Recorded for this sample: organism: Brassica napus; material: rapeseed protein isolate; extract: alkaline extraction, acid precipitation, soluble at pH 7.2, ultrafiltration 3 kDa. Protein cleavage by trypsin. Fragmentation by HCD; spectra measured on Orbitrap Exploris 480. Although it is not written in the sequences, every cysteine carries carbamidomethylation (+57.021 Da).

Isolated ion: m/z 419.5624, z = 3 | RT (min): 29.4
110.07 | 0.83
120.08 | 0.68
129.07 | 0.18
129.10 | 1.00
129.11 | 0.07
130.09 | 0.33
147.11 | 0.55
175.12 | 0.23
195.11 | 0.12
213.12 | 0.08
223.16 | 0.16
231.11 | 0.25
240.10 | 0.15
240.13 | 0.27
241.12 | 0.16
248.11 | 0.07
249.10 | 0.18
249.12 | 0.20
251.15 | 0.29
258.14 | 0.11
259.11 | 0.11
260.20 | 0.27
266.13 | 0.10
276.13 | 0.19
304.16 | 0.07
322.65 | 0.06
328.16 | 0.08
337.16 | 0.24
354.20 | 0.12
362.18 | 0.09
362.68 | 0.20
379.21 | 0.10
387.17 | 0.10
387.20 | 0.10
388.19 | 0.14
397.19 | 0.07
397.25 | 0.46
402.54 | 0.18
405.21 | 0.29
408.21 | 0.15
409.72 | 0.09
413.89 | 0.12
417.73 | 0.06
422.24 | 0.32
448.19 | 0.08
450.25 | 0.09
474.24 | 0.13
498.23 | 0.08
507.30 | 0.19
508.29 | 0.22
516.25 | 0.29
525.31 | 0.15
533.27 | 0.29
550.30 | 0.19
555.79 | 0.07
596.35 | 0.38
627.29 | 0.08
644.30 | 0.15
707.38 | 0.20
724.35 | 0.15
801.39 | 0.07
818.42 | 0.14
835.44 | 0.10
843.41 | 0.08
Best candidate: KEFQQAQHLK (almost certain)
Mass error: -1.5 ppm | Explained intensity: 70% | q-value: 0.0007 | Precursor neutral mass: 1255.665 Da | Residues whose order the peaks leave open: K1-E2
Ion assignments:
ion	m/z
immonium H	110.07
immonium F	120.08
y1-H2O	129.10
y1-NH3	130.09
y1	147.11
int HL-CO	223.16
b2-H2O	240.13
b2-NH3	241.12
int HL	251.15
b2	258.14
y2	260.20
int QH	266.13
int FQ	276.13
b5-NH3^2+	322.65
int QQA	328.16
int AQH	337.16
y6-NH3^2+	354.20
int QHL	379.21
b3-H2O	387.20
b3-NH3	388.19
y3	397.25
b3	405.21
prec-NH3^3+	413.89
int AQHL	450.25
y4-H2O	507.30
y4-NH3	508.29
b4-NH3	516.25
y4	525.31
b4	533.27
b9^2+	555.79
y5	596.35
b5-NH3	644.30
y6-NH3	707.38
y7-NH3	835.44
b7-NH3	843.41